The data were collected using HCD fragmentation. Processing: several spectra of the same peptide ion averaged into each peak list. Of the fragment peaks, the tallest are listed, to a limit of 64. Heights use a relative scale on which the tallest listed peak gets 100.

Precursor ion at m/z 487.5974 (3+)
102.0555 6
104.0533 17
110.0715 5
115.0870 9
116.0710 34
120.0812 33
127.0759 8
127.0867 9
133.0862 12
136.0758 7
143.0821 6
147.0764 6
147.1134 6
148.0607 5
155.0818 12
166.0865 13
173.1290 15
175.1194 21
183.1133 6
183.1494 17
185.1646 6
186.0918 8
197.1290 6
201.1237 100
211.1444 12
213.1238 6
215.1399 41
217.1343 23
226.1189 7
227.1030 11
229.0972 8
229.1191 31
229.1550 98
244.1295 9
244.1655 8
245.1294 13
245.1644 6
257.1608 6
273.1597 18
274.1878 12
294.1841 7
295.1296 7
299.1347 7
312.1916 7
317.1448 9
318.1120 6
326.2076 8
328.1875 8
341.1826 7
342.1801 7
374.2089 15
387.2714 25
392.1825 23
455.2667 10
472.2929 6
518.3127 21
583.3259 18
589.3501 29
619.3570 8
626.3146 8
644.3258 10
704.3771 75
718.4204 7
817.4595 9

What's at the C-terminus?
That is arginine (R).

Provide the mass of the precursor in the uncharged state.
Neutral mass = 3 × (m/z − 1.00728) = 1459.770 Da.

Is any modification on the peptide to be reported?
No, nothing to report.

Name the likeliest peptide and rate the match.
#1 DIVTNTLDAMIVR: 0.99

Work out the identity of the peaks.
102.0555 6 ?
104.0533 17 immonium M
110.0715 5 ?
115.0870 9 ?
116.0710 34 ?
120.0812 33 ?
127.0759 8 ?
127.0867 9 ?
133.0862 12 ?
136.0758 7 ?
143.0821 6 ?
147.0764 6 ?
147.1134 6 ?
148.0607 5 ?
155.0818 12 ?
166.0865 13 ?
173.1290 15 ?
175.1194 21 y1
183.1133 6 ?
183.1494 17 ?
185.1646 6 ?
186.0918 8 ?
197.1290 6 ?
201.1237 100 a2
211.1444 12 ?
213.1238 6 ?
215.1399 41 ?
217.1343 23 ?
226.1189 7 ?
227.1030 11 ?
229.0972 8 ?
229.1191 31 b2
229.1550 98 ?
244.1295 9 ?
244.1655 8 ?
245.1294 13 ?
245.1644 6 ?
257.1608 6 y2-NH3
273.1597 18 ?
274.1878 12 y2
294.1841 7 ?
295.1296 7 ?
299.1347 7 internal-TNT-H2O
312.1916 7 ?
317.1448 9 internal-TNT
318.1120 6 internal-DAM
326.2076 8 ?
328.1875 8 b3
341.1826 7 ?
342.1801 7 ?
374.2089 15 ?
387.2714 25 y3
392.1825 23 ?
455.2667 10 ?
472.2929 6 ?
518.3127 21 y4
583.3259 18 ?
589.3501 29 y5
619.3570 8 ?
626.3146 8 b6-H2O
644.3258 10 b6
704.3771 75 y6
718.4204 7 ?
817.4595 9 y7

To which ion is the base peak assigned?
The peak at m/z 201.1237 is a2: the first 2 residues (DI), charge 1+, minus CO.

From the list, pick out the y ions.
y1, y2, y3, y4, y5, y6 and y7.

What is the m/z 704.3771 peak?
m/z 704.3771: y6, the last 6 residues (DAMIVR), charge 1+.